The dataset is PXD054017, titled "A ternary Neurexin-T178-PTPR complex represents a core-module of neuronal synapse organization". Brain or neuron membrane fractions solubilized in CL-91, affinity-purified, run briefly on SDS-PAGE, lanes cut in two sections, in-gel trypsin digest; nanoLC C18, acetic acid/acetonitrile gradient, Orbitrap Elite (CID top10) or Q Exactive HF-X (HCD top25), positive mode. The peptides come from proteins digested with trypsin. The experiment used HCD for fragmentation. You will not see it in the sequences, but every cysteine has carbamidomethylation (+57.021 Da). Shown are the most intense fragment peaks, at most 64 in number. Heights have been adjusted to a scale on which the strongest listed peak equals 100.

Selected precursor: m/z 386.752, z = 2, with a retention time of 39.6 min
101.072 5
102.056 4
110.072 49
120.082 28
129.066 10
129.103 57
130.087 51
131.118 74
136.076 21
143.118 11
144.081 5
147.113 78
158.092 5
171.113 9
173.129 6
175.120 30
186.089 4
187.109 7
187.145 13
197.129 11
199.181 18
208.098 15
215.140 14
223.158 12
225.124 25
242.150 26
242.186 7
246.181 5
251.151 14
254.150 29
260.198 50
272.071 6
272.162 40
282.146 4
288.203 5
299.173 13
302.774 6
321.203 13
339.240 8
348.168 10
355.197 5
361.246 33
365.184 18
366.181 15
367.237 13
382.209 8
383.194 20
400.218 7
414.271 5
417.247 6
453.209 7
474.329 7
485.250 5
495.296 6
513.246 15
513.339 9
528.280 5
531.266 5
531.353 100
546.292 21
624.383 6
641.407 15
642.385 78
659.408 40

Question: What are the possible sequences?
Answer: LQGLTLK (99%)

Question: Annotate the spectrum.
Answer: 531.35 y5, 642.39 y6-NH3, 147.11 y1, 129.10 y1-H2O, 130.09 y1-NH3, 260.20 y2, 272.16 int(GLT), 659.41 y6, 361.25 y3, 254.15 int(GLT-H2O), 242.15 b2, 225.12 b2-NH3, 641.41 y6-H2O, 215.14 int(LT), 321.20 y6-H2O²⁺, 187.15 int(LT-CO), 299.17 b3, 197.13 int(LT-H2O), 143.12 int(GL-CO), 513.34 y5-H2O, 171.11 int(GL), 474.33 y4, 400.22 int(QGLT), 242.19 y2-H2O, 495.30 b5-H2O, 158.09 int(QG-CO), 101.07 imm(Q), 282.15 b3-NH3, 186.09 int(QG)

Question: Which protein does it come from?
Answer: Glutamate receptor ionotropic, delta-1 (Grid1, Q61627, Mus musculus), residues 434 to 440; the same sequence is also encoded elsewhere (other genes: 1).

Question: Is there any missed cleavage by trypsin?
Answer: Missed cleavages: none.

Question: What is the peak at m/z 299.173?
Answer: The peak at m/z 299.173 comes from b3, that is, the first 3 residues (LQG), charge 1+.

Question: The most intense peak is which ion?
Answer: m/z 531.353 is due to y5, that is, the last 5 residues (GLTLK), charge 1+.